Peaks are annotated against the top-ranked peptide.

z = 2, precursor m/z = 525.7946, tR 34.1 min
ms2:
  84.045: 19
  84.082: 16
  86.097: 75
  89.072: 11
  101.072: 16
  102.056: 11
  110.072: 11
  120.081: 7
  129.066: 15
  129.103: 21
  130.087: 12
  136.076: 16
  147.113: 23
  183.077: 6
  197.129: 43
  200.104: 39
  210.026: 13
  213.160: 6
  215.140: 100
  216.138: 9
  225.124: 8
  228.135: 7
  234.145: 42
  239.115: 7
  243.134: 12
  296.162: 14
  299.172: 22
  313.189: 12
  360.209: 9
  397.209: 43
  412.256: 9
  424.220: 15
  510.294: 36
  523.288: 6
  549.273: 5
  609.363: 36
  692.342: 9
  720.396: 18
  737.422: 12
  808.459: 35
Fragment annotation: y1 +K 147.113, y2 +S 234.145, y3 +Y 397.209, y4 +L 510.294, y5 +V 609.363, y6 +Q 737.422, y7 +A 808.459, b2 +EI 243.134, y1-H2O 129.103, y1-NH3 130.087, y6-NH3 720.396, y6-H2O^2 360.209, b2-H2O 225.124, b3-H2O 296.162, b4-H2O 424.220, b5-H2O 523.288, a1 102.056, a2 215.140, int. AQ 200.104, int. VL 213.160, int. QV 228.135, int. AQV 299.172, int. IAQ 313.189, int. IAQV 412.256, immonium E-H2O 84.045, immonium K-NH3 84.082, immonium L/I 86.097, immonium Q 101.072, immonium Y 136.076
Potential peptides:
1. EIAQVLYSK: confident, 99%
Calculated monoisotopic mass: 1049.5757 Da
Precursor mass error: -1.0 ppm
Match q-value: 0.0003

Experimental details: Derived from Fusarium graminearum. Conditions of this sample: extract: stress granule-enriched fraction. The enzyme used for digestion was trypsin. Instrument = Q Exactive.